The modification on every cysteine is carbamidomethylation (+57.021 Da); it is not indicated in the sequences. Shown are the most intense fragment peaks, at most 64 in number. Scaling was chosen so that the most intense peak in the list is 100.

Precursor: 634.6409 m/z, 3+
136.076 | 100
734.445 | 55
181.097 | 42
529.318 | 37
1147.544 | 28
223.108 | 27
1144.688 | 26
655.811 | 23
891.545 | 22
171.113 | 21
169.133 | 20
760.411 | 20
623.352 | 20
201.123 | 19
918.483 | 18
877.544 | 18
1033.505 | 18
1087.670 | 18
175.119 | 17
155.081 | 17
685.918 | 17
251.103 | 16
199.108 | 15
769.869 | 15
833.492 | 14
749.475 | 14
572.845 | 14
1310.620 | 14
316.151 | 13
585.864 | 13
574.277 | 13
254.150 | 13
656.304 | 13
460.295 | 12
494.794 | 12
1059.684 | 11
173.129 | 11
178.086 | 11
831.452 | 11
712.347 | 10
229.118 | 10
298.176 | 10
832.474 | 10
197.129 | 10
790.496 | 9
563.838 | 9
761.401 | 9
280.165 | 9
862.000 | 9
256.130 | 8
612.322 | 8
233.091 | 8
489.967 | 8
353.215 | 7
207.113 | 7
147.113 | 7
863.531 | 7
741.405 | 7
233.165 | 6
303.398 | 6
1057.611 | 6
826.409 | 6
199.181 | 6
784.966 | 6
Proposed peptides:
1. YSLDLYNDSAHYALTR (99%)
Modified residues: none; Precursor mass error: +2.8 ppm; Backbone bonds with an ion: 12 of 15; From protein: Cytoplasmic FMR1-interacting protein 1 (CYFIP1, Q7L576); Termini: one end was not made by the enzyme
Ions assigned:
175.119: y1
460.295: y4
623.352: y5
760.411: y6
831.452: y7
918.483: y8
1033.505: y9
1147.544: y10
574.277: y10^2
1310.620: y11
655.811: y11^2
712.347: y12^2
769.869: y13^2
826.409: y14^2
251.103: b2
233.091: b2-H2O
223.108: a2
316.151: internal SLD
136.076: immonium Y

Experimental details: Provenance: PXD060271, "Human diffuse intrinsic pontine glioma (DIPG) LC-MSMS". The sample was taken from Homo sapiens. Proteins were proteolysed with trypsin. Spectra were acquired by HCD fragmentation; the instrument was Q Exactive HF.